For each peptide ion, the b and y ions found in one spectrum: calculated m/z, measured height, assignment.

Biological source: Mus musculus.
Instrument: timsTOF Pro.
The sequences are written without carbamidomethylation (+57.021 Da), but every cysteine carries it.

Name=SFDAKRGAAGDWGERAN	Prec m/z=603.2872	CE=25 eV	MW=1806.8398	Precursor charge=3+
m/z	intensità [%]	assegnazione
417.22	69	b8²⁺
421.17	54	b4
489.24	57	y4
538.76	100	b11²⁺
546.26	52	y5
729.86	65	y14²⁺
787.38	79	y15²⁺
860.91	67	y16²⁺
904.46	24	b9
975.43	24	y9
1076.51	34	b11

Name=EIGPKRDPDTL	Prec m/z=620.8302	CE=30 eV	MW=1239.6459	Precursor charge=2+
m/z	intensità [%]	assegnazione
445.23	89	y4
681.40	67	b6
716.36	31	y6
796.43	100	b7
893.48	27	b8
941.51	59	y8
998.53	49	y9

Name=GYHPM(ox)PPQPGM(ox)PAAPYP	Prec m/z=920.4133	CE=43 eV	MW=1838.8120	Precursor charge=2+
m/z	intensità [%]	assegnazione
358.15	53	b3
376.19	72	y3
447.22	84	y4
602.24	54	b5
615.31	100	y6
916.42	78	y9
924.40	75	b8